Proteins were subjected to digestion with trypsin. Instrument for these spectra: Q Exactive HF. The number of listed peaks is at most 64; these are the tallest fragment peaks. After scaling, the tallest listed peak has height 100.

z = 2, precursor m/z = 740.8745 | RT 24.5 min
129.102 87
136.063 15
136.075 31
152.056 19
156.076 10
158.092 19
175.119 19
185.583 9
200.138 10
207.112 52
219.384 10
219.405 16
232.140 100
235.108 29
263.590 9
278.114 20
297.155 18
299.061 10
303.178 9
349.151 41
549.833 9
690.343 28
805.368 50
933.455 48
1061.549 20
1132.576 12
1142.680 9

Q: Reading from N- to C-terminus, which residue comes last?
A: Arginine, written R.

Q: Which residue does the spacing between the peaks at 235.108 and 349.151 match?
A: With a residue mass of 114.043, asparagine (N) matches the gap of 114.043.

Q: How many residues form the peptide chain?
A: 13 residues long.

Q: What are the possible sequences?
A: AYNAKKDTEIDGR
Match probability: 0.99
Competing matches: none close

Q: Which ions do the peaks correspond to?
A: 136.075 imm(Y); 158.092 y(1)-NH3; 175.119 y(1); 200.138 AK internal; 207.112 a(2); 232.140 y(2); 235.108 b(2); 278.114 YN internal; 349.151 b(3); 690.343 y(6); 805.368 y(7); 933.455 y(8); 1061.549 y(9)

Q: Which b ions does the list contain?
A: b2 and b3.

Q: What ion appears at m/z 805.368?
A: m/z 805.368 = y(7); the last 7 residues (DTEIDGR), charge 1+.